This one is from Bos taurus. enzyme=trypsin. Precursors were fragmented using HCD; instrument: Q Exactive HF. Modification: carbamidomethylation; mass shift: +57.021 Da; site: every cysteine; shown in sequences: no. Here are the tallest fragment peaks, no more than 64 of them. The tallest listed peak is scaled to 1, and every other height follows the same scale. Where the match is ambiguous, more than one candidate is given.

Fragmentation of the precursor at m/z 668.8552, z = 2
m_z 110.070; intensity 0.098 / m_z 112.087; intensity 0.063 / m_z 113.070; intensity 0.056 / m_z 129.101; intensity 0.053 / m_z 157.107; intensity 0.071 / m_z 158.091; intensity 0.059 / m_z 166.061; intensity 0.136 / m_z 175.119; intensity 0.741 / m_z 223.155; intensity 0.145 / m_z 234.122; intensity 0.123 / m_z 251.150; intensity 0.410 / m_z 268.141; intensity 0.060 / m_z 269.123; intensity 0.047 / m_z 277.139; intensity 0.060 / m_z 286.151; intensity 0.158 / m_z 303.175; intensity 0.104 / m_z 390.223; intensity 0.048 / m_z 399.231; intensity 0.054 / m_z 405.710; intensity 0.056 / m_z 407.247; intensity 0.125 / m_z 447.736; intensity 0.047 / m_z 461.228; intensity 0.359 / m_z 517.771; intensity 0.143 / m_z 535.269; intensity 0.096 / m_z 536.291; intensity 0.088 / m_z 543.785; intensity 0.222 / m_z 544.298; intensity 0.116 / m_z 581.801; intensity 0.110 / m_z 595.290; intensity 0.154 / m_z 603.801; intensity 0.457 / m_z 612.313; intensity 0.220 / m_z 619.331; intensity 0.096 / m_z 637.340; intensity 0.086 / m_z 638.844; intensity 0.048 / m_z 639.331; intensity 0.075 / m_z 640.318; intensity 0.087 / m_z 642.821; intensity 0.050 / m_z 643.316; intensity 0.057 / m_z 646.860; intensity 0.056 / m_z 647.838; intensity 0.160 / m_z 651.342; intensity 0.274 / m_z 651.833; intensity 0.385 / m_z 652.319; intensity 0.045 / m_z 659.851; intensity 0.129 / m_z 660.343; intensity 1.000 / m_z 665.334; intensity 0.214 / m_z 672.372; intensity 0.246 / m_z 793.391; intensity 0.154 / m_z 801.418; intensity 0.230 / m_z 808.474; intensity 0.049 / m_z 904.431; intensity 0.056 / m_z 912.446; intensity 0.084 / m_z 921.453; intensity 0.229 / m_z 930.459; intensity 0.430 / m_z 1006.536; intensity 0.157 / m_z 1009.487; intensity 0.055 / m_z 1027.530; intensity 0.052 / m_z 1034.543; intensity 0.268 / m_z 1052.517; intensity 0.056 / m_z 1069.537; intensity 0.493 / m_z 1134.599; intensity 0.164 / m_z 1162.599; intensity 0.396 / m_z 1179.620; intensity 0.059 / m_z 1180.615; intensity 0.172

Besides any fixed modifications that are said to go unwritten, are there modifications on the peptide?
No, none to report.

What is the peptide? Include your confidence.
LHREEQQLQR (prob. 99%)

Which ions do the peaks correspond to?
175.119,y1
303.175,y2
672.372,y5
801.418,y6
930.459,y7
543.785,y8++
612.313,y9++
251.150,b2
407.247,b3
536.291,b4
665.334,b5
793.391,b6
921.453,b7
461.228,b7++
1034.543,b8
517.771,b8++
1162.599,b9
581.801,b9++
157.107,y1-H2O
158.091,y1-NH3
286.151,y2-NH3
399.231,y3-NH3
912.446,y7-H2O
1069.537,y8-NH3
535.269,y8-NH3++
603.801,y9-NH3++
390.223,b3-NH3
904.431,b7-NH3
223.155,a2
637.340,a5
1006.536,a8
1134.599,a9
659.851,parent-H2O++
660.343,parent-NH3++
110.070,imm H
112.087,imm R-NH3